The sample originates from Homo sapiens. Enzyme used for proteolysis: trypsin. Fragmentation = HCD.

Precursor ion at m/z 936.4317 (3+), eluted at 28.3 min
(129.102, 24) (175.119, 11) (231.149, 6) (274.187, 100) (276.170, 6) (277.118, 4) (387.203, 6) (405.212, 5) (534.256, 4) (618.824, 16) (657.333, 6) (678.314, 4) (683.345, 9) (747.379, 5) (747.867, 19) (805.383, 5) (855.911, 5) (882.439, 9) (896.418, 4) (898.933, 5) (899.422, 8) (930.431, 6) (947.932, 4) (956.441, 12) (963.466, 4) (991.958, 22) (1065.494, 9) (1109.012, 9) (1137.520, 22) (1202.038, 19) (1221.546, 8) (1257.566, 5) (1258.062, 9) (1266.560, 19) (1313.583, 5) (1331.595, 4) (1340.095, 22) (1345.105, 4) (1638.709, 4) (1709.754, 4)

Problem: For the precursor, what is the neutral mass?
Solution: 2806.273 Da, obtained as 3 × (m/z − 1.00728).

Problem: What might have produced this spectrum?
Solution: KFEEGSFANSTDQ[+0.9840]EPTRPQPGGGDVR (very strong)

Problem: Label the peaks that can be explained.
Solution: y1 175.119 | y2 274.187 | b2 276.170 | internal FE 277.118 | b3-H2O 387.203 | b3 405.212 | b4 534.256 | y12 2+ 618.824 | y7 657.333 | b6 678.314 | y13 2+ 683.345 | y14 2+ 747.867 | y15 2+ 805.383 | y16 2+ 855.911 | y9 882.439 | b8 896.418 | y17 2+ 899.422 | parent-H2O 3+ 930.431 | y18-NH3 2+ 947.932 | y18 2+ 956.441 | y19 2+ 991.958 | y20 2+ 1065.494 | y21 2+ 1109.012 | y22 2+ 1137.520 | y23 2+ 1202.038 | y24-H2O 2+ 1257.566 | y24-NH3 2+ 1258.062 | y24 2+ 1266.560 | y25-NH3 2+ 1331.595 | y25 2+ 1340.095

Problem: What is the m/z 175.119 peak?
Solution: The identity of the m/z 175.119 peak is y1: the last residue (R), charge 1+.

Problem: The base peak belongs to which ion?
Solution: Ion y2 is the peak at m/z 274.187: the last 2 residues (VR), charge 1+.

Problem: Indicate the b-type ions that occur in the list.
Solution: b2, b3, b4, b6 and b8.